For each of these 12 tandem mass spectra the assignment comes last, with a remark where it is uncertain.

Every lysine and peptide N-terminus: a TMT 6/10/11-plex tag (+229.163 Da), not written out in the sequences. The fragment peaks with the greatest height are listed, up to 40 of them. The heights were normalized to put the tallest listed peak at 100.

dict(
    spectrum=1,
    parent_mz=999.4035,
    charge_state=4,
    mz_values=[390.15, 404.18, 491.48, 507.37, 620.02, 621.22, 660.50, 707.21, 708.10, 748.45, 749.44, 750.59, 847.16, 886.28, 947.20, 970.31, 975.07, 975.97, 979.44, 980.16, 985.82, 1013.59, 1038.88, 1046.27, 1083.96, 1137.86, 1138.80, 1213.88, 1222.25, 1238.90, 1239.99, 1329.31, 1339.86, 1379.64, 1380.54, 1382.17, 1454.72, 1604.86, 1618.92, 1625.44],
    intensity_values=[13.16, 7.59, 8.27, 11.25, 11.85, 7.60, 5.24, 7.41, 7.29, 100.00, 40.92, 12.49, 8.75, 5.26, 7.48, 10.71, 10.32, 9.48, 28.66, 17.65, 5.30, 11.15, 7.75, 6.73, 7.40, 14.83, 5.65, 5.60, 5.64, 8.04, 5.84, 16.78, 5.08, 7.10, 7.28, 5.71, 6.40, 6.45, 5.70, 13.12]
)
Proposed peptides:
1) YNLQPYETTDYSNEEQSQRS[Phospho]S[Phospho]S[Phospho]EEQQTQR: speculative, 20%
2) YNLQPYETTDYSNEEQS[Phospho]QRSS[Phospho]S[Phospho]EEQQTQR: speculative, 20%
3) YNLQPYETTDYSNEEQS[Phospho]QRS[Phospho]S[Phospho]SEEQQTQR: speculative, 15%
4) YNLQPYETTDYSNEEQS[Phospho]QRS[Phospho]SS[Phospho]EEQQTQR: speculative, 15%
The fragments leave the site open.
Measured neutral mass: 3993.585 Da
Fragment annotation (top candidate):
748.45  b4
749.44  b4 isotope
1137.86  b17-18(2+) or b7
620.02  b8(2+)
507.37  b2
847.16  y13-98(2+)
1238.90  b8
1038.88  b15(2+)
404.18  y3
1380.54  y22-98(2+)
1454.72  b10
1239.99  b8 isotope
1222.25  y19-98(2+)
886.28  y20(3+)
660.50  y5
1339.86  b9

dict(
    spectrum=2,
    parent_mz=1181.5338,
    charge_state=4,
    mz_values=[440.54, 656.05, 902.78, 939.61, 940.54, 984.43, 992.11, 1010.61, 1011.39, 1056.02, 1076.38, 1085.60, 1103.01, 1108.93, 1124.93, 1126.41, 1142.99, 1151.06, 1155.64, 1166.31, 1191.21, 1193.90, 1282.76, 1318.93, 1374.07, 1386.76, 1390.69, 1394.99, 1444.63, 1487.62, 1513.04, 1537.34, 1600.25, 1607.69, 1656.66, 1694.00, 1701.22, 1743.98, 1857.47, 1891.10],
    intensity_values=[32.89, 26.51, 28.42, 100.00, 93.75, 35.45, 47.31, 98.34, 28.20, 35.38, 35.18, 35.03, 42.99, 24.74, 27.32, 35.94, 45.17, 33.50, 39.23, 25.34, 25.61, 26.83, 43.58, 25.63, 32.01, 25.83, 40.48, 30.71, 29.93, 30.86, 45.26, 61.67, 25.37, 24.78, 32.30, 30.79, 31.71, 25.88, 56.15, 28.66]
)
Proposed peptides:
1) MS[Phospho]ITGVRPQDLSDDDS[Phospho]EIEYSDEVQEGPTEAPTAEAVVPR as its M+1 isotope: speculative, 5%
2) MS[Phospho]ITGVRPQDLSDDDSEIEYS[Phospho]DEVQEGPTEAPTAEAVVPR as its M+1 isotope: speculative, 5%
3) MS[Phospho]ITGVRPQDLS[Phospho]DDDSEIEYSDEVQEGPTEAPTAEAVVPR as its M+1 isotope: speculative, 5%
4) MSITGVRPQDLS[Phospho]DDDS[Phospho]EIEYSDEVQEGPTEAPTAEAVVPR as its M+1 isotope: speculative, 5%
The fragments leave the site open.
Measured neutral mass: 4722.106 Da (M+1 peak)
Fragment annotation (top candidate):
939.61  y9
1010.61  y10
1126.41  b18-98(2+)
1487.62  b24-98(2+)
1394.99  y14
1600.25  b25(2+)
1166.31  b18-18(2+)

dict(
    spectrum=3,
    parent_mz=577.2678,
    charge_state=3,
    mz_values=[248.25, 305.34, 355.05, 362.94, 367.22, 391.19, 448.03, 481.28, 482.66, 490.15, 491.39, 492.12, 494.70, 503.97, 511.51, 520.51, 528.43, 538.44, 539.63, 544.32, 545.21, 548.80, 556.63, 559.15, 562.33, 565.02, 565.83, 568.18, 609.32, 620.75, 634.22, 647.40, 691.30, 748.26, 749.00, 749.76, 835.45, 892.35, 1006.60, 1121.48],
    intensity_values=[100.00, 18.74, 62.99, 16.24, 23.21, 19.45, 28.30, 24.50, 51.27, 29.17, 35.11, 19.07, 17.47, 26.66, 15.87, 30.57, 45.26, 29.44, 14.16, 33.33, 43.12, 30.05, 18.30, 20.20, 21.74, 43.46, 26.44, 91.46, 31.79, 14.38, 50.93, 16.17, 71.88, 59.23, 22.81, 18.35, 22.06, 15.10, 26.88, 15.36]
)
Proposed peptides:
1) HNQN[Deamidated]GGGSGGGSSNNR: firm, 98%
PTMs: deamidation on N4
Molecular formula: C62[13C]4H105N26[15N]O28
Measured neutral mass: 1728.782 Da
Residues the ladder does not order: G11-S12, S13-R16
Fragment annotation:
691.30  y7
748.26  y8
634.22  y6
609.32  b3
520.51  b9(2+)
548.80  b10(2+)
490.15  y4
1006.60  y12
503.97  y12(2+)
481.28  b2
367.22  b1
835.45  y9
559.15  y5-18
391.19  b5(2+)
492.12  b8(2+)
305.34  b3(2+)
494.70  y12-18(2+)
362.94  b4(2+)
511.51  b9-18(2+)
1121.48  y13
892.35  y10
620.75  b12(2+)

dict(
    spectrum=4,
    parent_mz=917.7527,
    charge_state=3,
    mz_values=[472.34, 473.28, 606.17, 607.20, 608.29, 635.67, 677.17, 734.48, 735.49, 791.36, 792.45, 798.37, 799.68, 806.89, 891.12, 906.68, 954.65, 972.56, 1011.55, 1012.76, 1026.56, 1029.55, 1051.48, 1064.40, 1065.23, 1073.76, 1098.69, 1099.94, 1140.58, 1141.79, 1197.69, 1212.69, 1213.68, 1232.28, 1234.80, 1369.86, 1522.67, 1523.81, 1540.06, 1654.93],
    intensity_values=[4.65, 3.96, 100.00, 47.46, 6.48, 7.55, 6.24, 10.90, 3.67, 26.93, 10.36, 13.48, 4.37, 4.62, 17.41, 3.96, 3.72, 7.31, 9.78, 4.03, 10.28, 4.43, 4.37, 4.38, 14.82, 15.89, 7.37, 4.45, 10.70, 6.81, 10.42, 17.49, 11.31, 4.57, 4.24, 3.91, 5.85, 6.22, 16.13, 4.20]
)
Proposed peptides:
1) NQYYNNNGN[Deamidated]GGINSGYGGAPGYNR: fair, 65%
2) NQYYNNN[Deamidated]GNGGINSGYGGAPGYNR: speculative, 20%
The fragments leave the site open.
Species: Drosophila melanogaster
Measured neutral mass: 2750.236 Da
Fragment annotation (top candidate):
606.17  y5
607.20  y5 isotope
791.36  y8
1212.69  y12
1540.06  b12
1073.76  b19(2+)
798.37  b4
1213.68  y12 isotope
734.48  y7
1140.58  b7 or y22(2+)
1197.69  b8
792.45  y8 isotope
1026.56  b6
1011.55  y10
1098.69  y11
1523.81  b12-17 isotope
1522.67  b12-17
472.34  b2
1232.28  b22(2+)
1369.86  b10
954.65  y9
735.49  y7 isotope

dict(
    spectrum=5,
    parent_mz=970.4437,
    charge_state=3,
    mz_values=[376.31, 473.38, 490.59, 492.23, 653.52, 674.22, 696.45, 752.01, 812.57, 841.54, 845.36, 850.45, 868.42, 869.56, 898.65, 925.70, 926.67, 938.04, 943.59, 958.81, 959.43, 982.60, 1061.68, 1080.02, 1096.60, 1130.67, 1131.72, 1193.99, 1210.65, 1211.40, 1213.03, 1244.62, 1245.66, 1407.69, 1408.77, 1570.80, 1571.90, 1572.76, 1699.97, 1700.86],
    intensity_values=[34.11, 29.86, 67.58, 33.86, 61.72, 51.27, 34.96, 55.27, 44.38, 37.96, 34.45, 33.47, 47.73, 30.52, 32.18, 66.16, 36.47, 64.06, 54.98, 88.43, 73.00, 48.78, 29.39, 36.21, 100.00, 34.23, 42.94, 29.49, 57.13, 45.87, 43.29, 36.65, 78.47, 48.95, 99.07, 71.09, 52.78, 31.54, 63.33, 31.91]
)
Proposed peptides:
1) NNESGNGGGNNYYQN[Deamidated]GGGGGGTYNK: fair, 80%
2) NNESGNGGGNN[Deamidated]YYQNGGGGGGTYNK: speculative, 5%
The fragments leave the site open.
Species: Drosophila melanogaster
Measured neutral mass: 2908.309 Da
Fragment annotation (top candidate):
1096.60  y10
959.43  b8
1570.80  b13
490.59  y2
925.70  y7
653.52  y3
1210.65  b23(2+)
752.01  y13(2+)
1571.90  b13 isotope
674.22  b4
1407.69  b12
982.60  y8
868.42  y6
1244.62  b11
926.67  y7 isotope
845.36  b6
1130.67  b10
376.31  y1
898.65  b15-18(2+)
869.56  y6 isotope
473.38  y2-17

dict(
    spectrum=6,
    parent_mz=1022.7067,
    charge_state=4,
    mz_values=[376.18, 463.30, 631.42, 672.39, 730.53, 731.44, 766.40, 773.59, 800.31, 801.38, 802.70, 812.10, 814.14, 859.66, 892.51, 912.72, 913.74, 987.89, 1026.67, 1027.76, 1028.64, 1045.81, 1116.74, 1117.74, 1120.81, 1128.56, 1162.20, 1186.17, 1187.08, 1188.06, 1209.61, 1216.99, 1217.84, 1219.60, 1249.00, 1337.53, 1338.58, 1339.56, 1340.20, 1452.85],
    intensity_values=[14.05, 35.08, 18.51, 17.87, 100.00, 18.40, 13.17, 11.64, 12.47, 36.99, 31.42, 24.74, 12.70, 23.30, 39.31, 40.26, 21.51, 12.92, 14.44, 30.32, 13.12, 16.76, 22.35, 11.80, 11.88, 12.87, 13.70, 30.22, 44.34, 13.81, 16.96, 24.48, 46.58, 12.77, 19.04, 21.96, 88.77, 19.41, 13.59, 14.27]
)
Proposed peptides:
1) DVNNEPEPEEAEDYSDGQS[Phospho]EGQGSVAGEEPGLSK: speculative, 30%
2) DVNNEPEPEEAEDYS[Phospho]DGQSEGQGSVAGEEPGLSK: speculative, 30%
3) DVNNEPEPEEAEDYSDGQSEGQGS[Phospho]VAGEEPGLSK: speculative, 25%
The fragments leave the site open.
Species: Drosophila melanogaster
Measured neutral mass: 4086.798 Da
Fragment annotation (top candidate):
730.53  y5
801.38  b5
463.30  y2
1027.76  b7
859.66  y6
1116.74  y9
731.44  y5 isotope
672.39  b4
1045.81  y8
376.18  y1
1028.64  b7 isotope
1117.74  y9 isotope

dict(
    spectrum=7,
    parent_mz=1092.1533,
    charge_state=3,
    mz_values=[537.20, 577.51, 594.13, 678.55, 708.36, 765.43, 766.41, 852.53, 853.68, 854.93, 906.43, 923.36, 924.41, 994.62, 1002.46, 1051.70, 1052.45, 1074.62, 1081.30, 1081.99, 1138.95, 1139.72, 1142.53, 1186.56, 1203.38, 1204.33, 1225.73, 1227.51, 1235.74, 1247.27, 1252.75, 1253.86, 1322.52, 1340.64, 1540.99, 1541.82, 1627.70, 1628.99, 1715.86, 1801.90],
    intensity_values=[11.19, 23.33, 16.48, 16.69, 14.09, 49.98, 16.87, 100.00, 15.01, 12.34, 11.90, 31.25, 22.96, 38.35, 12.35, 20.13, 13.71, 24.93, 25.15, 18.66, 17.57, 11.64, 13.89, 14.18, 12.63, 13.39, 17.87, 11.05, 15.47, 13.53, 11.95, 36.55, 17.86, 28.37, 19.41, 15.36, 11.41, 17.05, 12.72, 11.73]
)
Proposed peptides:
1) YGSGN[Deamidated]GNGNSSNSNSSSGYNGSAASSTNSK as its M+1 isotope: tentative, 40%
2) YGSGNGN[Deamidated]GNSSNSNSSSGYNGSAASSTNSK as its M+1 isotope: speculative, 35%
3) YGSGNGNGN[Deamidated]SSNSNSSSGYNGSAASSTNSK as its M+1 isotope: speculative, 10%
Measured neutral mass: 3273.438 Da (M+1 peak)
Fragment annotation (top candidate):
852.53  y6
765.43  y5
994.62  y8
923.36  y7
577.51  y3
924.41  y7 isotope
1051.70  b9
1540.99  b14
1225.73  b11
678.55  y4
1235.74  y11-17
1541.82  b14 isotope
853.68  y6 isotope
1002.46  b19-18(2+)
1252.75  y11
1801.90  b17
1627.70  b15
537.20  b3

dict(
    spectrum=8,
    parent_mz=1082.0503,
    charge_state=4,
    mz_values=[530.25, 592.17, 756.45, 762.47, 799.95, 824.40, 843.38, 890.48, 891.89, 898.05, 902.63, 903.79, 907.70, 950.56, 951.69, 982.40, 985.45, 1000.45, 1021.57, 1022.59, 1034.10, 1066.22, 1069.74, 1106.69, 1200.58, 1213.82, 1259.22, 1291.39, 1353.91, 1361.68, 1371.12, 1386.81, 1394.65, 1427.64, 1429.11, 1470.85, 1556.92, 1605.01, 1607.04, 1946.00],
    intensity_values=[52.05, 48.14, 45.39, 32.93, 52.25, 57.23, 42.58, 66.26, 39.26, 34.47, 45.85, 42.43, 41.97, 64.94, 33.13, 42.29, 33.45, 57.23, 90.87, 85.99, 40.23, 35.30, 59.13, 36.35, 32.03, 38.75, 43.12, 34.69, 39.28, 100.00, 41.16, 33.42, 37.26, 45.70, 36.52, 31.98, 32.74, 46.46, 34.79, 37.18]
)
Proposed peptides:
1) WIVQM[Oxidation]VNELDMPFDTIHLIGQ[Deamidated]NVGAHVAGAAAQEFTR: speculative, 20%
2) WIVQM[Oxidation]VNELDMPFDTIHLIGQN[Deamidated]VGAHVAGAAAQEFTR: speculative, 10%
3) WIVQM[Oxidation]VNELDMPFDTIHLIGQNVGAHVAGAAAQEFTR as its M+1 isotope: speculative, 10%
4) WIVQMVNELDM[Oxidation]PFDTIHLIGQ[Deamidated]NVGAHVAGAAAQEFTR: speculative, 5%
Measured neutral mass: 4324.172 Da
Fragment annotation (top candidate):
1361.68  y26(2+)
1021.57  y10
950.56  y9
799.95  y16(2+)
1605.01  b11
756.45  b4
1946.00  b14-18
951.69  y9 isotope
1470.85  b23(2+)

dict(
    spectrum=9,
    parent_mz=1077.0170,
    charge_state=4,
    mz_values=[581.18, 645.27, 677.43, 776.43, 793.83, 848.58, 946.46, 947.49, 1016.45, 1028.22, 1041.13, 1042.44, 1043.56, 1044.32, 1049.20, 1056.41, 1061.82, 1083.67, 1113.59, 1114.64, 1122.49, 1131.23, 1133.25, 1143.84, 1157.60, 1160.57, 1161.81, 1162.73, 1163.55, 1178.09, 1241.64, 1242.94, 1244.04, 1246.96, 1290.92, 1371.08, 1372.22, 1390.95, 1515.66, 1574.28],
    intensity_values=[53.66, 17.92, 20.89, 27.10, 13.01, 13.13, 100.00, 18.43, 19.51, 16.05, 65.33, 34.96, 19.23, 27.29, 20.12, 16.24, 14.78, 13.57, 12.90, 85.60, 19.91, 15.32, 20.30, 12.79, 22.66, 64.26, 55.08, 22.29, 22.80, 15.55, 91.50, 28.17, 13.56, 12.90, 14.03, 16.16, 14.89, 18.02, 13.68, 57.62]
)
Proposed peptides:
1) ASITENGGAEEES[Phospho]VAKENGAADSSATEPTDAVDGEK as its M+1 isotope: speculative, 30%
2) ASIT[Phospho]ENGGAEEESVAKENGAADSSATEPTDAVDGEK as its M+1 isotope: speculative, 15%
3) ASITENGGAEEESVAKENGAADS[Phospho]SATEPTDAVDGEK as its M+1 isotope: speculative, 15%
4) ASITENGGAEEESVAKENGAADSS[Phospho]ATEPTDAVDGEK as its M+1 isotope: speculative, 10%
The fragments leave the site open.
Measured neutral mass: 4304.039 Da (M+1 peak)
Fragment annotation (top candidate):
1160.57  y9
581.18  y9(2+)
776.43  y5
1157.60  b19-98(2+)
677.43  y4
1390.95  y11
645.27  y10(2+) or b11(2+)
1056.41  b16(2+)
1178.09  b18(2+)

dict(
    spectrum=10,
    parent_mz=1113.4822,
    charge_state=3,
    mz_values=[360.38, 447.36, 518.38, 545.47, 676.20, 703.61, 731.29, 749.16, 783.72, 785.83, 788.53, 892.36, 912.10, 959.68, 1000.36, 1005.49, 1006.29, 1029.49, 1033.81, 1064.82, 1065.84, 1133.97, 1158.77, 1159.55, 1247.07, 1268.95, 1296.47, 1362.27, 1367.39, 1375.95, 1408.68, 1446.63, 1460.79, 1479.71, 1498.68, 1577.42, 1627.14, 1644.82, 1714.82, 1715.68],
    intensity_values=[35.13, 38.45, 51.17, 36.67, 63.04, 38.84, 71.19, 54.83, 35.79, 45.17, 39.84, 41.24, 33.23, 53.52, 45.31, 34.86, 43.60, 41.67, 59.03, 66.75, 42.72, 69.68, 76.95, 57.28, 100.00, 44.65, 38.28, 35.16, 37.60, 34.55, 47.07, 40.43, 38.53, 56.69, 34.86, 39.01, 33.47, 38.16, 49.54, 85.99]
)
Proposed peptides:
1) DVTADGPGSENGDAGAAGSTN[Deamidated]GSSDNQSAASGQR: speculative, 30%
2) DVTADGPGSENGDAGAAGSTNGSSDN[Deamidated]QSAASGQR: speculative, 20%
3) DVTADGPGSENGDAGAAGSTNGSSDNQ[Deamidated]SAASGQR: speculative, 10%
4) DVTADGPGSEN[Deamidated]GDAGAAGSTNGSSDNQSAASGQR: speculative, 10%
The fragments leave the site open.
Measured neutral mass: 3337.425 Da
Fragment annotation (top candidate):
1158.77  b10
731.29  b5
676.20  y7
1033.81  y23(2+) or y10
518.38  y5
1714.82  b17
1029.49  b9
1446.63  b30(2+)
788.53  b6
447.36  y4
545.47  b3
1362.27  y30(2+)
360.38  y3
1005.49  y22(2+)
1375.95  b28(2+)

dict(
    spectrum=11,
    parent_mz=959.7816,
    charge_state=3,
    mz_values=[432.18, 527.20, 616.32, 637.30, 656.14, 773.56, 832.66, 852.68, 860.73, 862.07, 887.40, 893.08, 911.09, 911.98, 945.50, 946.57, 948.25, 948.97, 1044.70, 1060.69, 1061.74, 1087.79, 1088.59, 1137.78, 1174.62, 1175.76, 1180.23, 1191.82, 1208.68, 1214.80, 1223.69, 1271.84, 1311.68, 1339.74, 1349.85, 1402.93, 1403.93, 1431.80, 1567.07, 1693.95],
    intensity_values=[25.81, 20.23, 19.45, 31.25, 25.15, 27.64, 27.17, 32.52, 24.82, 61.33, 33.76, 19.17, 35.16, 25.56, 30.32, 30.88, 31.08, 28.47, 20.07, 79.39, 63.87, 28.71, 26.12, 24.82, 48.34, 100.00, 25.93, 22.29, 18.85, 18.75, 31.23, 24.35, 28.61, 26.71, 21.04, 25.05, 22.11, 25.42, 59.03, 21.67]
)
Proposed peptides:
1) SNNNNNLSSNN[Deamidated]YHNNNNNNNK: speculative, 35%
2) SNNNNNLSSN[Deamidated]NYHNNNNNNNK: speculative, 20%
3) SN[Deamidated]NNNNLSSNNYHNNNNNNNK: speculative, 10%
4) SNNNNN[Deamidated]LSSNNYHNNNNNNNK: speculative, 5%
The fragments leave the site open.
Measured neutral mass: 2876.323 Da
Fragment annotation (top candidate):
1060.69  y7
1061.74  y7 isotope
1174.62  y8 or b9
887.40  b6
852.68  y12(2+) or b13(2+)
946.57  y6
1087.79  b8
1311.68  y9
773.56  b5
832.66  y5
1137.78  b18(2+)

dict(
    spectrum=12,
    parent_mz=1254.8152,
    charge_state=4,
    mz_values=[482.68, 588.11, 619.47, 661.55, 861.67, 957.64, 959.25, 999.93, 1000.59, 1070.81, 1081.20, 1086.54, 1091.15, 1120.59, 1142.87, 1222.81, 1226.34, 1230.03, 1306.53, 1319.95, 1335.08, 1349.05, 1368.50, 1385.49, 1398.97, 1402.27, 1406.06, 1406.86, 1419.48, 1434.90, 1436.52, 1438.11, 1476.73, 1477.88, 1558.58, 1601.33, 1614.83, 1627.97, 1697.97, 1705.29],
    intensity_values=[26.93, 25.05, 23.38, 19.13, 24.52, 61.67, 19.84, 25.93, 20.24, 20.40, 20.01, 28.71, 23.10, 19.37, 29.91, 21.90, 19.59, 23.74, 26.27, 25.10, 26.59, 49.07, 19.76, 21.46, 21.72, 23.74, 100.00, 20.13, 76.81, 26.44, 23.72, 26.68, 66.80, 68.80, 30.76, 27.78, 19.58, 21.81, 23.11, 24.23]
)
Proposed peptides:
1) FQNLPGIAYDQPDVYETPDDPELDTS[Phospho]DYYEEEPENEAIER as its M+1 isotope: speculative, 20%
2) FQNLPGIAYDQPDVYET[Phospho]PDDPELDTSDYYEEEPENEAIER as its M+1 isotope: speculative, 20%
3) FQNLPGIAYDQPDVYETPDDPELDT[Phospho]SDYYEEEPENEAIER as its M+1 isotope: speculative, 10%
The fragments leave the site open.
Measured neutral mass: 5015.232 Da (M+1 peak)
Fragment annotation (top candidate):
1476.73  b11
957.64  y8
1349.05  b10
1086.54  y9
999.93  b7
619.47  b3
1091.15  b17(2+)
1070.81  b8
1614.83  y26(2+)

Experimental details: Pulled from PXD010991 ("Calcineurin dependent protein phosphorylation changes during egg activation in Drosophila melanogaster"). Material from Drosophila melanogaster was analysed. The study examines how the calcium-activated phosphatase calcineurin regulates protein phosphorylation and abundance during egg stimulation in Drosophila. Mature oocytes and activated unfertilized eggs from control females and from females with germline calcineurin perturbation (CanB2 knockdown or constitutively active CnA) were compared by TMT10plex-labelled global proteomics and TiO2-enriched phosphoproteomics. Sample conditions: material: mature oocytes and activated unfertilized eggs (mixed in TMT set); extract: global proteome (high-pH reversed-phase fractions combined); mixed conditions: control and calcineurin-perturbed germline, oocyte and activated egg. Proteins were digested with trypsin. The peptides were measured on Orbitrap Fusion. Fragment m/z values are accurate only to about 0.5.